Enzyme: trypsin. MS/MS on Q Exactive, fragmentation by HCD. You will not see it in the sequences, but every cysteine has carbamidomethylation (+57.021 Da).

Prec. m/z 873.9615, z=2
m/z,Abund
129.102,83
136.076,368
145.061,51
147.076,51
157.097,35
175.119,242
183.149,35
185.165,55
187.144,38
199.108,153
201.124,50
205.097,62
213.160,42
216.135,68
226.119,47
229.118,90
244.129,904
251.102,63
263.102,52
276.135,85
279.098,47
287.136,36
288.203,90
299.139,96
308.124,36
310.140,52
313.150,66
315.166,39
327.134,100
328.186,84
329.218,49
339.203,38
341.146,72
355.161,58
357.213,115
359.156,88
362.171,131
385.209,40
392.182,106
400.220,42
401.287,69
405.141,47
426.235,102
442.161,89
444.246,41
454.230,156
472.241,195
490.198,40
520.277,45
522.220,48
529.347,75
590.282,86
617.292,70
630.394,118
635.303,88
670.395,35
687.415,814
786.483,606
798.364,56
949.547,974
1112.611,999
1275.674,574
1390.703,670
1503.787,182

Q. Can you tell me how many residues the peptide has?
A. 15 residues in total.

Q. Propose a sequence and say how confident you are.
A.
1. SGVLDYYYVGTQIIR (0.99)

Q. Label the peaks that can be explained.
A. 175.119 -> y1; 288.203 -> y2; 401.287 -> y3; 529.347 -> y4; 630.394 -> y5; 687.415 -> y6; 786.483 -> y7; 949.547 -> y8; 1112.611 -> y9; 1275.674 -> y10; 1390.703 -> y11; 1503.787 -> y12; 145.061 -> b2; 244.129 -> b3; 357.213 -> b4; 472.241 -> b5; 635.303 -> b6; 798.364 -> b7; 670.395 -> y6-NH3; 226.119 -> b3-H2O; 339.203 -> b4-H2O; 454.230 -> b5-H2O; 617.292 -> b6-H2O; 216.135 -> a3; 329.218 -> a4; 444.246 -> a5; 129.102 -> GV-CO internal; 157.097 -> GV internal; 185.165 -> VL-CO internal; 201.124 -> LD-CO internal; 213.160 -> VL internal; 229.118 -> LD internal; 251.102 -> DY-CO internal; 279.098 -> DY internal; 287.136 -> GTQ internal; 299.139 -> YY-CO internal; 327.134 -> YY internal; 328.186 -> VLD internal; 385.209 -> GVLD internal; 392.182 -> LDY internal; 400.220 -> GTQI internal; 442.161 -> DYY internal; 490.198 -> YYY internal; 136.076 -> immonium Y

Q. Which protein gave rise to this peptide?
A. 5,10-methenyltetrahydromethanopterin hydrogenase (HA285_01090, A0A7J4MUD6, Methanothermobacter thermautotrophicus), residues 213 to 227 (not unique: other genes encoding it, 1).

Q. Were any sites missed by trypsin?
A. None present.

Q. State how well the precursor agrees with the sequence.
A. Since the calculated m/z is 873.9567, the error works out to +5.5 ppm.

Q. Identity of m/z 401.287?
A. Identity of m/z 401.287: y3 - the last 3 residues (IIR), charge 1+.